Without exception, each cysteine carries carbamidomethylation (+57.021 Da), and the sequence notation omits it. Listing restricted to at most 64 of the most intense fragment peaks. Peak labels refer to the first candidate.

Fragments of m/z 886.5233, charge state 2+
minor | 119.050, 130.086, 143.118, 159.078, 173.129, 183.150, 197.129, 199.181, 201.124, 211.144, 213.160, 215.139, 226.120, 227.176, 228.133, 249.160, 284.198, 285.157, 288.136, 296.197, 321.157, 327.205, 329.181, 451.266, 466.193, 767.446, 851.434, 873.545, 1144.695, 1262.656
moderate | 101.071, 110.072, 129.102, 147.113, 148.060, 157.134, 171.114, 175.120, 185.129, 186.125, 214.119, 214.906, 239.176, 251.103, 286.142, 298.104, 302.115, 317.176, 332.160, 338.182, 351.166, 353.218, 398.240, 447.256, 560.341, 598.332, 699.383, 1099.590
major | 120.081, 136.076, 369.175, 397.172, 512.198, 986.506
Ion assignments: 147.11 [y(1) +K], 447.26 [y(4) +TQA], 560.34 [y(5) +L], 873.55 [y(8) +LTV], 1144.70 [y(11) +GTL], 185.13 [b(2) +LA], 284.20 [b(3) +V], 398.24 [b(4) +N], 129.10 [y(1)-H2O], 130.09 [y(1)-NH3], 201.12 [y(2)-NH3], 329.18 [y(3)-NH3], 157.13 [a(2)], 101.07 [imm(Q)]
Best match: LAVNVMGTLLTVLTQAK 0.90
Formula: C79H142N20O23S
Monoisotopic mass: 1771.0277 Da
From protein: Integrator complex subunit 2 (Ints2, Q80UK8)
Position in protein: 1073-1089
Observed mass: 1771.032 Da

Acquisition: Organism: Mus musculus. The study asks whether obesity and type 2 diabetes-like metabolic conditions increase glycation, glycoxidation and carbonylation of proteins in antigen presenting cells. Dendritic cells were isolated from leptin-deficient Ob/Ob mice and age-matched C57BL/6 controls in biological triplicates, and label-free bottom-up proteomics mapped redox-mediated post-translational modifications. Digest: trypsin. The mass spectrometer was Q Exactive HF.